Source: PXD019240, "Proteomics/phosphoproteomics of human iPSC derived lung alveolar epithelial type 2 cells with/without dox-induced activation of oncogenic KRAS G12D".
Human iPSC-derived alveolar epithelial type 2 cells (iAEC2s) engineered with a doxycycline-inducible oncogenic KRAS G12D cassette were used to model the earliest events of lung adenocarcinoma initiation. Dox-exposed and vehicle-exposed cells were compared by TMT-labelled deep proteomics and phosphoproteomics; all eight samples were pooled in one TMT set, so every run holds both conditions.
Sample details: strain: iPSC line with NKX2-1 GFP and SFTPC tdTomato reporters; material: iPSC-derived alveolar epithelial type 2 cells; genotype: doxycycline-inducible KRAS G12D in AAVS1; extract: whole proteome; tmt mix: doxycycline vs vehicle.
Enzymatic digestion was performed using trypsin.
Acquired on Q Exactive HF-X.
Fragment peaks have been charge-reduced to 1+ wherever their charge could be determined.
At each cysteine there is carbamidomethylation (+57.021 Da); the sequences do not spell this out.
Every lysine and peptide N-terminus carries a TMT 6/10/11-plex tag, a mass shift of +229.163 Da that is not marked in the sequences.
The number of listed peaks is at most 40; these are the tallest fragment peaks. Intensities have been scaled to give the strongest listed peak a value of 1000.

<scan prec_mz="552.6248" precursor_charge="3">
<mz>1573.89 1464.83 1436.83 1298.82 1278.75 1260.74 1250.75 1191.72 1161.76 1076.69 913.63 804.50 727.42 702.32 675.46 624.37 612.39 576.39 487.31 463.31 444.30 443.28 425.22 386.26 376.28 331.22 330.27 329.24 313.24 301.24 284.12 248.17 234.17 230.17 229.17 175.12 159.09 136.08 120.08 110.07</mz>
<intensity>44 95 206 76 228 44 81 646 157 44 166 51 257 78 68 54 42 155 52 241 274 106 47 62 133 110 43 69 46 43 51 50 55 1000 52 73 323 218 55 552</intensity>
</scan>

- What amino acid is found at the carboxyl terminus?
  R, that is, arginine.

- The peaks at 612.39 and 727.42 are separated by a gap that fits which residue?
  Observed 115.03, residue mass 115.03, matched to aspartate (D).

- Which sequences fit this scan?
  TLPADVQNYYSR, probability 0.99

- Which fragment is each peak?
  175.12 [y1], 425.22 [y3], 702.32 [y5], 331.22 [b1], 444.30 [b2], 612.39 [b4], 727.42 [b5], 136.08 [imm. Y], 230.17 [cleaved tag]

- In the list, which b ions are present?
  b1, b2, b4 and b5.

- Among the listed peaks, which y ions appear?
  y1, y3 and y5.

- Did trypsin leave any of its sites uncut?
  There are none.

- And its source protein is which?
  Protein SCAF11 (SCAF11, Q99590), residues 1153 to 1164.